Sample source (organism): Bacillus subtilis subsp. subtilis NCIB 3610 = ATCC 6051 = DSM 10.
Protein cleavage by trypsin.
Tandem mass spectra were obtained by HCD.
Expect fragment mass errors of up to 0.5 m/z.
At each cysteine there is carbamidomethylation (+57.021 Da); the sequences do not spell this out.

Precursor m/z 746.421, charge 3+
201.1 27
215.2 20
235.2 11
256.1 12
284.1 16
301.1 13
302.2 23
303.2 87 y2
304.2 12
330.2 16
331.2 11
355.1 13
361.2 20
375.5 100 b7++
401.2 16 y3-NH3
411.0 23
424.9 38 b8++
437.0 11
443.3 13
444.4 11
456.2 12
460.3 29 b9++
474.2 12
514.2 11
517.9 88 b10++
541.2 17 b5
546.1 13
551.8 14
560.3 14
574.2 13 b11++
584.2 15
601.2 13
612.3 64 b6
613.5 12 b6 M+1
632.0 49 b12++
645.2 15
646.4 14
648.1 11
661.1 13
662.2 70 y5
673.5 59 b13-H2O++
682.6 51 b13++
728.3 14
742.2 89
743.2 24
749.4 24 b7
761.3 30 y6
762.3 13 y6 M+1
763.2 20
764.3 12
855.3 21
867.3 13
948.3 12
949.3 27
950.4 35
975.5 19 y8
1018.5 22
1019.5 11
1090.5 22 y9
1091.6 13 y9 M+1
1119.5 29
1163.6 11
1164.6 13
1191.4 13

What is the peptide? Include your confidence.
RTIGLAHVADLDTIVPFDKR
P(correct): 0.99

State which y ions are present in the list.
y2, y5, y6, y8 and y9.

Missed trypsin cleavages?
After R1 and K19; 2 in total.

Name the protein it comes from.
Methylthioribose kinase (mtnK, O31663), residues 341 to 360.

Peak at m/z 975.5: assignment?
You are looking at y8 at m/z 975.5, which corresponds to the last 8 residues (TIVPFDKR), charge 1+.